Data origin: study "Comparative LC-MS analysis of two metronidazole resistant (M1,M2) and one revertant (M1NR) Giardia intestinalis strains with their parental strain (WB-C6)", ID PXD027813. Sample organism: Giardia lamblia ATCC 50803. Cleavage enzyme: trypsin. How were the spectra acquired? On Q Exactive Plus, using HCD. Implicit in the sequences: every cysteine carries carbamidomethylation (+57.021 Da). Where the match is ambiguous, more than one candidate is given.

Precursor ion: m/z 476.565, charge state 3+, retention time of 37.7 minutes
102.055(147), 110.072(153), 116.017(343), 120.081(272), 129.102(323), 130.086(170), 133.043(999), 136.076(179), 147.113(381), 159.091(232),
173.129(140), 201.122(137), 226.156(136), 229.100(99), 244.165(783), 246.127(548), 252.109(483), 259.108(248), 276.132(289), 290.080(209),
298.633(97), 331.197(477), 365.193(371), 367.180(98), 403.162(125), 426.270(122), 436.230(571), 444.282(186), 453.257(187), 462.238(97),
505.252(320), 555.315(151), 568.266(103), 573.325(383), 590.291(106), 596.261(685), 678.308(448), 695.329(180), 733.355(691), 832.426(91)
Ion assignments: 147.11 y1 +K, 244.17 y2 +P, 331.20 y3 +S, 444.28 y4 +L, 573.33 y5 +E, 733.36 y6 +C, 367.18 y6(2+), 832.43 y7 +V, 252.11 b2 +NH, 365.19 b3 +I, 436.23 b4 +A, 596.26 b5 +C, 298.63 b5(2+), 695.33 b6 +V, 129.10 y1-H2O, 130.09 y1-NH3, 226.16 y2-H2O, 426.27 y4-H2O, 555.32 y5-H2O, 678.31 b6-NH3, 568.27 a5, 173.13 internal LS-CO, 201.12 internal LS, 290.08 internal CE, 403.16 internal CEL, 102.06 Imm-E, 110.07 Imm-H, 133.04 Imm-C(cam)
Call: NHIACVCELSPK (very high, 99%)
Modifications: only the fixed ones
Molecular formula: C59H98N18O19S2
Bonds covered: 10 of 11
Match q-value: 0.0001
Taxon: Giardia intestinalis
Residues the ladder does not order: N1-H2